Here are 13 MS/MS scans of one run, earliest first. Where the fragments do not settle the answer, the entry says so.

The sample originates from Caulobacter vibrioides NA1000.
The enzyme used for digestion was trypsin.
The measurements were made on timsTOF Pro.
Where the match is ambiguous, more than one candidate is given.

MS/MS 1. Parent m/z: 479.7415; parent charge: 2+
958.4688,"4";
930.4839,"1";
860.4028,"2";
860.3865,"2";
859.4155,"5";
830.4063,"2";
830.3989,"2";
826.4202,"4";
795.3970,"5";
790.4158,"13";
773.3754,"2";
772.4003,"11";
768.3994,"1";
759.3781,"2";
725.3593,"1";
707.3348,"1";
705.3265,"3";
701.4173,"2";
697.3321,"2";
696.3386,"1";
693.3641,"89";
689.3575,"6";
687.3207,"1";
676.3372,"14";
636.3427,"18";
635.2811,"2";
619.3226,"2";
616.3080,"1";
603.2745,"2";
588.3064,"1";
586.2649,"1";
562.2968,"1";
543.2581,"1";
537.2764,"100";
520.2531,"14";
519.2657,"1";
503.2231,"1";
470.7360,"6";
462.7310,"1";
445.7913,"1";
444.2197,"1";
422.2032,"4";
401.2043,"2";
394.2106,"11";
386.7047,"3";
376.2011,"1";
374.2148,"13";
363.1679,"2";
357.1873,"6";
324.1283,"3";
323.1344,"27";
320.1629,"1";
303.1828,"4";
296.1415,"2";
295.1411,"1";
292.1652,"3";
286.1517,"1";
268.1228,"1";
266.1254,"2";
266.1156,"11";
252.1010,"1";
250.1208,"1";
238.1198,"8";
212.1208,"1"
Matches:
1. D(-18.01)APGVYAQR (highly likely)
What each peak is:
* 537.2764 = y4
* 693.3641 = y6
* 323.1344 = b4
* 636.3427 = y5
* 676.3372 = y6-NH3
* 520.2531 = y4-NH3
* 374.2148 = y3
* 790.4158 = y7
* 394.2106 = a5
* 266.1156 = b3
* 238.1198 = a3
* 357.1873 = y3-NH3
* 470.7360 = precursor-H2O^2
* 303.1828 = y2
* 422.2032 = b5
* 958.4688 = precursor
* 363.1679 = YAQ internal
* 619.3226 = y5-NH3
* 295.1411 = a4
* 519.2657 = y4-H2O
* 286.1517 = y2-NH3
* 616.3080 = PGVYAQ internal

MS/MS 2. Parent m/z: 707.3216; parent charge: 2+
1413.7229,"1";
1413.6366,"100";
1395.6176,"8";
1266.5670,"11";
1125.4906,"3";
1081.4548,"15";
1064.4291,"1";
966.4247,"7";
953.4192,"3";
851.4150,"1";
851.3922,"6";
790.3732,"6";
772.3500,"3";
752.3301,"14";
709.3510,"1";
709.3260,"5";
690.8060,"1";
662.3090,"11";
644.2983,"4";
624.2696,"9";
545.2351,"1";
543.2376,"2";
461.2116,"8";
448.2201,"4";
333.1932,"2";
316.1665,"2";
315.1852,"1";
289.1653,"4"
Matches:
1. FK(+57.02)DDVQYGDNR (highly likely)
What each peak is:
* 1413.6366 = precursor
* 1081.4548 = y9
* 752.3301 = y6
* 1266.5670 = y10
* 662.3090 = b5
* 624.2696 = y5
* 461.2116 = y4
* 966.4247 = y8
* 790.3732 = b6
* 851.3922 = y7
* 289.1653 = y2
* 448.2201 = b3
* 644.2983 = b5-H2O
* 953.4192 = b7
* 772.3500 = b6-H2O
* 1125.4906 = b9
* 316.1665 = b2-NH3
* 333.1932 = b2
* 545.2351 = b4-H2O
* 1064.4291 = y9-NH3
* 315.1852 = b2-H2O

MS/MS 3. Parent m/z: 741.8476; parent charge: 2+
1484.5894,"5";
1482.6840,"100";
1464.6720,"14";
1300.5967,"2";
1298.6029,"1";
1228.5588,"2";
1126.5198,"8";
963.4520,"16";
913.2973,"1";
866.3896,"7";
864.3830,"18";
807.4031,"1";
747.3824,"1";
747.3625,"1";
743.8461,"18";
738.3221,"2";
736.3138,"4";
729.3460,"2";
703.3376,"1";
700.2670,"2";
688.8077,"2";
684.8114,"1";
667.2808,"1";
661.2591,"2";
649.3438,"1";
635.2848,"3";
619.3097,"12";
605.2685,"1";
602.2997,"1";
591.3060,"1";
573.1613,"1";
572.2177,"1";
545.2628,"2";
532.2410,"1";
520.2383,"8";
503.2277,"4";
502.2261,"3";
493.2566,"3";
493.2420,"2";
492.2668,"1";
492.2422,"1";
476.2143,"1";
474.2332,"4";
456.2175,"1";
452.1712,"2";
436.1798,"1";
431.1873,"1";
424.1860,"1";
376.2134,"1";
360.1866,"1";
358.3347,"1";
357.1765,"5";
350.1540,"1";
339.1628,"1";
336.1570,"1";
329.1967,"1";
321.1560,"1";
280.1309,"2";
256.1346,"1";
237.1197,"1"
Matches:
1. PSATYVGATC(+57.02)EAAGK (highly likely)
What each peak is:
* 1482.6840 = precursor
* 864.3830 = y9
* 963.4520 = y10
* 619.3097 = b6
* 1126.5198 = y11
* 520.2383 = b5
* 357.1765 = b4
* 635.2848 = y6
* 502.2261 = b5-H2O
* 729.3460 = b8-H2O
* 336.1570 = ATY internal
* 492.2422 = a5
* 684.8114 = y14-NH3^2
* 1298.6029 = y13
* 747.3625 = b8
* 339.1628 = b4-H2O
* 424.1860 = y9-NH3^2

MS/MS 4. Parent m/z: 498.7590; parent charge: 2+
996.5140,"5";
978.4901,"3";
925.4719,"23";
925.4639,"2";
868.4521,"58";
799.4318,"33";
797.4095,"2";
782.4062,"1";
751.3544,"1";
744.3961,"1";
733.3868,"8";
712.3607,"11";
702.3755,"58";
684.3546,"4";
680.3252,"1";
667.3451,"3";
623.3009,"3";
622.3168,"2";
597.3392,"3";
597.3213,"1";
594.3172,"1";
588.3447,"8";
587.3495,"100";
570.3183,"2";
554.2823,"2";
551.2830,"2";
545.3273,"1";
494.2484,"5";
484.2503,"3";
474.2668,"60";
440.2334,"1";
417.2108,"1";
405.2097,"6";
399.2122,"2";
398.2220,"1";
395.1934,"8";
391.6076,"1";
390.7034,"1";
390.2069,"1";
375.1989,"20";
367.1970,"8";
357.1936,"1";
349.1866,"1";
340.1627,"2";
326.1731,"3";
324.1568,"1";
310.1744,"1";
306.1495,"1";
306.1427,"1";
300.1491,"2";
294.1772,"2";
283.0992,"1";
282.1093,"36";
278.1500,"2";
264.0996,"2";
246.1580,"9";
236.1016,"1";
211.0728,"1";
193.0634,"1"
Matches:
1. AGS(-18.01)PDIVEAR (highly likely)
What each peak is:
* 587.3495 = y5
* 474.2668 = y4
* 868.4521 = y8
* 702.3755 = y6
* 282.1093 = S(-18.01)PD internal
* 799.4318 = y7
* 925.4719 = y9
* 375.1989 = y3
* 246.1580 = y2
* 395.1934 = S(-18.01)PDI internal
* 996.5140 = precursor
* 326.1731 = PDI internal
* 554.2823 = PDIVE internal
* 570.3183 = y5-NH3
* 622.3168 = b7
* 264.0996 = S(-18.01)PD-H2O internal
* 294.1772 = y5^2
* 782.4062 = y7-NH3
* 751.3544 = b8
* 357.1936 = y3-H2O

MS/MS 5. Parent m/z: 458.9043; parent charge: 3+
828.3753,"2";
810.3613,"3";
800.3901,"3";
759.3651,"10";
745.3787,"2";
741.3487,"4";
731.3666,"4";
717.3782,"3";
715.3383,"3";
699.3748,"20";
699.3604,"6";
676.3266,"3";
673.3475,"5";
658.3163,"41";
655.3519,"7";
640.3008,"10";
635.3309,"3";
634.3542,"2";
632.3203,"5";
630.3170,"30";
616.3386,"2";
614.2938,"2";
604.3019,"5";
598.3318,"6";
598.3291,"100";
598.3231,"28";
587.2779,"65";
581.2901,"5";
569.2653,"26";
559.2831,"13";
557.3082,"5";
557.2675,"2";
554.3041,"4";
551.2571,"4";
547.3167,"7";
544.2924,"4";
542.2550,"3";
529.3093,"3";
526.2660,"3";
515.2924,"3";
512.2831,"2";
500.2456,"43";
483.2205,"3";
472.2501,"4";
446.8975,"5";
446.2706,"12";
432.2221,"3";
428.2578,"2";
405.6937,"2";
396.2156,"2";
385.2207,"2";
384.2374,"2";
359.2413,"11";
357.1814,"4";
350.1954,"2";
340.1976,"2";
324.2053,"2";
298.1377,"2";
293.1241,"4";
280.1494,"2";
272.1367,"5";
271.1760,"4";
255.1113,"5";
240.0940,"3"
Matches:
1. DRLDSATS(-18.01)TSALR (about even)
2. DRLDSAT(-18.01)STSALR (less likely)
3. DRLDSATST(-18.01)SALR (less likely)
What each peak is for the leading candidate:
* 587.2779 = b5
* 500.2456 = b4
* 658.3163 = b6
* 630.3170 = a6
* 569.2653 = b5-H2O
* 699.3748 = y7-H2O
* 559.2831 = a5
* 446.2706 = y4
* 359.2413 = y3
* 640.3008 = b6-H2O
* 759.3651 = b7
* 547.3167 = y5
* 598.3318 = y6-H2O
* 272.1367 = b2
* 255.1113 = b2-NH3
* 731.3666 = a7
* 741.3487 = b7-H2O
* 472.2501 = a4
* 271.1760 = y2-NH3
* 800.3901 = a8
* 810.3613 = b8-H2O
* 529.3093 = y5-H2O
* 717.3782 = y7
* 483.2205 = b4-NH3
* 385.2207 = b3
* 828.3753 = b8
* 350.1954 = y7-H2O^2
* 405.6937 = b8-H2O^2
* 428.2578 = y4-H2O
* 616.3386 = y6

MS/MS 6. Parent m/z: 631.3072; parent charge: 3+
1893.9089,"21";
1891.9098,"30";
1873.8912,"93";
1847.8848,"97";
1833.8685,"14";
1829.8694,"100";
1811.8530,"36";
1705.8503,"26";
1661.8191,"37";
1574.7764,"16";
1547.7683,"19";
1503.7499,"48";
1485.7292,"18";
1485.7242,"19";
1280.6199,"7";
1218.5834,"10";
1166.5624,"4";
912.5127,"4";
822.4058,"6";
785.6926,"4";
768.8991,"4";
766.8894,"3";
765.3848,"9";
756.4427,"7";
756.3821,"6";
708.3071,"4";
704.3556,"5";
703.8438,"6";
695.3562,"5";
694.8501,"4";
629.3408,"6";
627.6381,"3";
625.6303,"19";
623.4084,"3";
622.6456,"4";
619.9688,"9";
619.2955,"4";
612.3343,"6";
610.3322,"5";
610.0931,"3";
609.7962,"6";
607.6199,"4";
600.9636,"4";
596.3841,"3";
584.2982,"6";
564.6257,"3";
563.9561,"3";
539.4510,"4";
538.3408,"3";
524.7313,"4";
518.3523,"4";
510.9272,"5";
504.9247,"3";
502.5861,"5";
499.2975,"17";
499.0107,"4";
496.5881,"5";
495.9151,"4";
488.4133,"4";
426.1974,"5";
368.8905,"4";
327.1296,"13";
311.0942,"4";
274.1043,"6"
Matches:
1. GESAPAVATGDGVKEPLNR plus an aluminium ion in place of three protons (+23.958 Da), site not determined (about even)
What each peak is:
* 1891.9098 = precursor
* 1705.8503 = y17
* 1547.7683 = y15
* 625.6303 = precursor-NH3^3
* 499.2975 = y4
* 327.1296 = b4-H2O
* 765.3848 = y15-H2O^2
* 756.4427 = y6
* 1280.6199 = y12
* 274.1043 = b3
* 610.3322 = y5-H2O
* 912.5127 = y8

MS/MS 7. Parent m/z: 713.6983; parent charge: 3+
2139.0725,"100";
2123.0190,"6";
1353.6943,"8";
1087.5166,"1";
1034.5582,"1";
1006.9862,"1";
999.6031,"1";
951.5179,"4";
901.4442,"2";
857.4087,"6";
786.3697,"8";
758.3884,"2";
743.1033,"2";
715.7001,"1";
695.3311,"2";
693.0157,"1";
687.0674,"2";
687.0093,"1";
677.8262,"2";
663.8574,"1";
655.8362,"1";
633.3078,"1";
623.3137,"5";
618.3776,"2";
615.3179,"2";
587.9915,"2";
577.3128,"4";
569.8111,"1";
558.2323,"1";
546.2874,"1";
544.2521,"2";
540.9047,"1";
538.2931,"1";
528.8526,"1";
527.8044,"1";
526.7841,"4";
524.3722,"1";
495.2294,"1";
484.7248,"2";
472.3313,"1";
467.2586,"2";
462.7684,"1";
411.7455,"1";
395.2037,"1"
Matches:
1. KLTRPEPETTQ(+0.98)AYDLGYR (more likely than not)
2. KLTRPEPETTQAYDLGYR isolated at M+1 (less likely)
What each peak is for the leading candidate:
* 786.3697 = y6
* 1353.6943 = b12
* 857.4087 = y7
* 623.3137 = y5
* 526.7841 = b9^2
* 951.5179 = b8
* 577.3128 = b10^2
* 901.4442 = b16^2
* 544.2521 = y9^2
* 484.7248 = y8-H2O^2
* 467.2586 = b8-H2O^2
* 1034.5582 = b9-H2O
* 395.2037 = y3
* 633.3078 = b11-NH3^2
* 1087.5166 = y9
* 411.7455 = b7^2

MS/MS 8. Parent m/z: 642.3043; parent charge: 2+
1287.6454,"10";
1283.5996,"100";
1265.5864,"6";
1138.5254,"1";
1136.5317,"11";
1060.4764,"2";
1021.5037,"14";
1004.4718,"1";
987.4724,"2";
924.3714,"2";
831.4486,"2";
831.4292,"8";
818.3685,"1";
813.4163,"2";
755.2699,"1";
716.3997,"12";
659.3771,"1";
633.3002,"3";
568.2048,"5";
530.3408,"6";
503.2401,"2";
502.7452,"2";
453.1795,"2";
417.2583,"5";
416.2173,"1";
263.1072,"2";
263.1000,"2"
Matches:
1. FDW(+3.99)DGEIGGKR (highly likely)
What each peak is:
* 1283.5996 = precursor
* 1021.5037 = y9
* 716.3997 = y7
* 1136.5317 = y10
* 831.4292 = y8
* 530.3408 = y5
* 568.2048 = b4
* 417.2583 = y4
* 633.3002 = precursor-H2O^2
* 453.1795 = b3
* 924.3714 = b8
* 502.7452 = y9-NH3^2
* 263.1000 = b2
* 813.4163 = y8-H2O
* 1004.4718 = y9-NH3
* 659.3771 = y6
* 416.2173 = y8^2

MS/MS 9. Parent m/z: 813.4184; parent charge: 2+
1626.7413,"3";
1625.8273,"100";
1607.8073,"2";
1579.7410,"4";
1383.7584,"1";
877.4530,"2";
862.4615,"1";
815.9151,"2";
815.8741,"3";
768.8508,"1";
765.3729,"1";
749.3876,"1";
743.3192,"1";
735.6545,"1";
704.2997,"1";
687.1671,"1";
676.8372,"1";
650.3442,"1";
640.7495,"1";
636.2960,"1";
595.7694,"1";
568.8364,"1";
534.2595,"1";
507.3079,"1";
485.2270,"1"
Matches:
1. KDYQTILNYGTPGR (about even)
What each peak is:
* 1625.8273 = precursor
* 877.4530 = y8
* 862.4615 = b7
* 749.3876 = b6
* 636.2960 = b5

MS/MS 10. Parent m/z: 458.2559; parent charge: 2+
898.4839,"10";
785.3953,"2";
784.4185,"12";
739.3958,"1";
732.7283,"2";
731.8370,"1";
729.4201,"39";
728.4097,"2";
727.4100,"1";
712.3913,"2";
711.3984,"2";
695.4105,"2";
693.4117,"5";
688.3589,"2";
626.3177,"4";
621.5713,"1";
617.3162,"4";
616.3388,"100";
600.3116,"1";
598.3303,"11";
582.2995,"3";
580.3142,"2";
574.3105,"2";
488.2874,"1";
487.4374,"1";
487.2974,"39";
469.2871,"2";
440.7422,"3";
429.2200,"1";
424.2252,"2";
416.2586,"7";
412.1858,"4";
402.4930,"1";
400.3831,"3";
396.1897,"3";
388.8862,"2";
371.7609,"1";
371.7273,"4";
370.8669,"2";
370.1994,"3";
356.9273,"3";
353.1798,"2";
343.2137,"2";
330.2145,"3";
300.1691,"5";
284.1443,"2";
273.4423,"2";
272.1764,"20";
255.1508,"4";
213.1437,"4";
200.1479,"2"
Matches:
1. WLEAGLAR (almost certain)
What each peak is:
* 616.3388 = y6
* 729.4201 = y7
* 487.2974 = y5
* 272.1764 = a2
* 598.3303 = y6-H2O
* 416.2586 = y4
* 300.1691 = b2
* 712.3913 = y7-NH3

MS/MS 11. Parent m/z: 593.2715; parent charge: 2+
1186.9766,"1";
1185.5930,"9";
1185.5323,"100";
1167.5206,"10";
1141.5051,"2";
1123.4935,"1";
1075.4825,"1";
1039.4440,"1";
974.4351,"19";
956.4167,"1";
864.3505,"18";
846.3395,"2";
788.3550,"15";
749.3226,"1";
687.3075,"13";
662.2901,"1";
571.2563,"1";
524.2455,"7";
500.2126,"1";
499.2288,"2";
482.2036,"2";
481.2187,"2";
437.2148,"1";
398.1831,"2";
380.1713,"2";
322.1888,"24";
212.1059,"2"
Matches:
1. QT(-18.01)WTYSDFR (more likely than not)
What each peak is:
* 1185.5323 = precursor
* 322.1888 = y2
* 974.4351 = y7
* 864.3505 = b7
* 788.3550 = y6
* 687.3075 = y5
* 524.2455 = y4
* 846.3395 = b7-H2O
* 499.2288 = b4
* 482.2036 = b4-NH3
* 398.1831 = b3
* 380.1713 = b3-H2O
* 212.1059 = b2
* 481.2187 = b4-H2O
* 662.2901 = b5
* 437.2148 = y3
* 956.4167 = y7-H2O
* 749.3226 = b6

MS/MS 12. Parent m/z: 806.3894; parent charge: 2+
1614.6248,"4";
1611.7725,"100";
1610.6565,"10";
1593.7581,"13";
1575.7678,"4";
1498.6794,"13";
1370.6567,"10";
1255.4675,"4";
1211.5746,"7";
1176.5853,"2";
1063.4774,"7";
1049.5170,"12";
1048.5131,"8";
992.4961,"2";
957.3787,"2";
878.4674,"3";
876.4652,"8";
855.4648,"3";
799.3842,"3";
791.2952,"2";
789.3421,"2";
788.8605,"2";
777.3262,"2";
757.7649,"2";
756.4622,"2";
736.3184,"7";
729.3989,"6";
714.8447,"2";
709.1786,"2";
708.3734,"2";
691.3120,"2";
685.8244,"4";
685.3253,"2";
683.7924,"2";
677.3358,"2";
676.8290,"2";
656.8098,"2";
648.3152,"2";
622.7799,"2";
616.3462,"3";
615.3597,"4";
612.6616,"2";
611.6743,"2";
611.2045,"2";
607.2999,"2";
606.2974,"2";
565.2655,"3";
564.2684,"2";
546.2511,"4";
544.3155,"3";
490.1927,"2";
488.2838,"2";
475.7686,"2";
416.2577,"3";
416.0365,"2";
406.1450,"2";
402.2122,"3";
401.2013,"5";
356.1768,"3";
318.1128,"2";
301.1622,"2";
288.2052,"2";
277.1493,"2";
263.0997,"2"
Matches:
1. IEGTYGN(+0.98)FNAQQLR (almost certain)
What each peak is:
* 1611.7725 = precursor
* 1498.6794 = y13
* 876.4652 = y7
* 1048.5131 = y9
* 736.3184 = b7
* 1211.5746 = y10
* 729.3989 = y6
* 401.2013 = b4
* 615.3597 = y5
* 546.2511 = b5-H2O
* 416.2577 = y3
* 544.3155 = y4
* 288.2052 = y2
* 564.2684 = b5
* 648.3152 = y11-NH3^2
* 656.8098 = y11^2
* 685.3253 = y12^2
* 606.2974 = y10^2

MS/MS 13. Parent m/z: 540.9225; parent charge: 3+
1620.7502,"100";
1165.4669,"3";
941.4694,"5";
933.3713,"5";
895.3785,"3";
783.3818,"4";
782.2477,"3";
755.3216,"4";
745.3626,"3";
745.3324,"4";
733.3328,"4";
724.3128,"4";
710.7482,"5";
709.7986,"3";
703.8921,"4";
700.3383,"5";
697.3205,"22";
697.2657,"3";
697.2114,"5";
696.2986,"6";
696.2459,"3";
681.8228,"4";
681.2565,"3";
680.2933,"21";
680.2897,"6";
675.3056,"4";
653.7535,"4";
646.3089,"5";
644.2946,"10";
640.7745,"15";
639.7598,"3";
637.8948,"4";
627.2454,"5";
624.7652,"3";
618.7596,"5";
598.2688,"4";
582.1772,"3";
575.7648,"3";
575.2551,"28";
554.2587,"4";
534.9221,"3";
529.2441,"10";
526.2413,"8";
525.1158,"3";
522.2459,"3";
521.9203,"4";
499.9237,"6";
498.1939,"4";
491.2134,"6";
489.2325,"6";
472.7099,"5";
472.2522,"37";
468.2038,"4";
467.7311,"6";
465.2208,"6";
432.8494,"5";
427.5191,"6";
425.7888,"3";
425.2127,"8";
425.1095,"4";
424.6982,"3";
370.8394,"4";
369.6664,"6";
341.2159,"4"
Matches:
1. GAVISVDPVTGDPAER with a calcium ion in place of two protons (+37.947 Da) (unlocalised) (about even)
What each peak is:
* 1620.7502 = precursor
* 472.2522 = y4
* 697.3205 = y13^2
* 680.2933 = b7
* 640.7745 = y12^2
* 644.2946 = y6
* 941.4694 = y9
* 341.2159 = b4
* 534.9221 = precursor-H2O^3